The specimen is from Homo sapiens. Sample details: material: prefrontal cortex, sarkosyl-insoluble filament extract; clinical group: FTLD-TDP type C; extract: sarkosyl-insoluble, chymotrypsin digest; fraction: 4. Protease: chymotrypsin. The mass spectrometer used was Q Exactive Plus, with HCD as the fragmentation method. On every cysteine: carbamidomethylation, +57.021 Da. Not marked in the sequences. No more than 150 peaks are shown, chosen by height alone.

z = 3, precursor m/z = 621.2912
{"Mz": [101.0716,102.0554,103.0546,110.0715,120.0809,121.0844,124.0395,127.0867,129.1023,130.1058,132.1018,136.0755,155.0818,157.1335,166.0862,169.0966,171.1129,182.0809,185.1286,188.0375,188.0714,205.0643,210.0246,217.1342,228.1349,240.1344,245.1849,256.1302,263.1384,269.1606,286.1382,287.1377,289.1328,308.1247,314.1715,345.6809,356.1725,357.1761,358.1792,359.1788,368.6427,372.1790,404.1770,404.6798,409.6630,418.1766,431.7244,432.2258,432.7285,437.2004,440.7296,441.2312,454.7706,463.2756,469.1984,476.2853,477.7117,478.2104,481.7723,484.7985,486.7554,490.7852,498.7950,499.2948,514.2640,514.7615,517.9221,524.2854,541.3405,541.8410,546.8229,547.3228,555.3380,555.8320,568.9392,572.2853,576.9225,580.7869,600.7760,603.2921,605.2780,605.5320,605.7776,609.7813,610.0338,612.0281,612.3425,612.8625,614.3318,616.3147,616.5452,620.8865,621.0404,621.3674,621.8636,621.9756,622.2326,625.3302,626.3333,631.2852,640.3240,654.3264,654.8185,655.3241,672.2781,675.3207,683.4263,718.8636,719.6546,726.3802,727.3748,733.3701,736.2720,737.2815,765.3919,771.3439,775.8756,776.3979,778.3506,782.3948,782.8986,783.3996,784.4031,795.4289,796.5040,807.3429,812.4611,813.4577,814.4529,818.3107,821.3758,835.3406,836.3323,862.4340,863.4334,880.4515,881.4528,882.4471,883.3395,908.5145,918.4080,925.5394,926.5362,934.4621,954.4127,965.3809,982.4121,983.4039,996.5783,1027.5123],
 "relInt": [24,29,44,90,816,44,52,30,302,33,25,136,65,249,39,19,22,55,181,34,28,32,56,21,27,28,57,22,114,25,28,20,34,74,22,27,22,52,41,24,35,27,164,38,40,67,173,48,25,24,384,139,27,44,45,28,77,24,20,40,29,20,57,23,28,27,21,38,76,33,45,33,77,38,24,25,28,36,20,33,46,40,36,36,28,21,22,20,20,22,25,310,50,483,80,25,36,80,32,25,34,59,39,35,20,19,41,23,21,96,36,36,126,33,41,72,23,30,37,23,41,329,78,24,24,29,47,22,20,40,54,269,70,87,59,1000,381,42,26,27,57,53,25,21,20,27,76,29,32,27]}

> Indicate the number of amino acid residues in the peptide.
The peptide has 16 residues.

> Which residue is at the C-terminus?
It is phenylalanine (F).

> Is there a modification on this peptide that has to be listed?
Yes: oxidation on M2.

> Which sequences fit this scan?
GM[+15.9949]CKENVFPGTTTRTF
Match probability: 99%

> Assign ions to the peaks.
102.0554 imm. E
120.0809 imm. F
121.0844 imm. F+i
127.0867 internal-PG-CO
155.0818 internal-PG
166.0862 y1
205.0643 b2
256.1302 internal-PGT
289.1328 internal-CK
357.1761 internal-PGTT
368.6427 b6²⁺
409.6630 b7-NH3²⁺
418.1766 b7²⁺
431.7244 y8-H2O²⁺
432.2258 y8-H2O²⁺+i
432.7285 y8-H2O²⁺+2i
440.7296 y8²⁺
441.2312 y8²⁺+i
514.2640 y9²⁺
514.7615 y9²⁺+i
524.2854 y4
625.3302 y5
626.3333 y5+i
672.2781 b6-CH4SO
726.3802 y6
736.2720 b6
737.2815 b6+i
765.3919 y7-H2O
771.3439 b7-CH4SO
783.3996 y7
784.4031 y7+i
818.3107 b7-NH3
835.3406 b7
862.4340 y8-H2O
863.4334 y8-H2O+i
880.4515 y8
881.4528 y8+i
918.4080 b8-CH4SO
954.4127 a8
965.3809 b8-NH3
982.4121 b8
1027.5123 y9

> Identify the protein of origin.
Protein kinase C gamma type (PRKCG, P05129), residues 500 to 515.

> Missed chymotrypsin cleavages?
None present.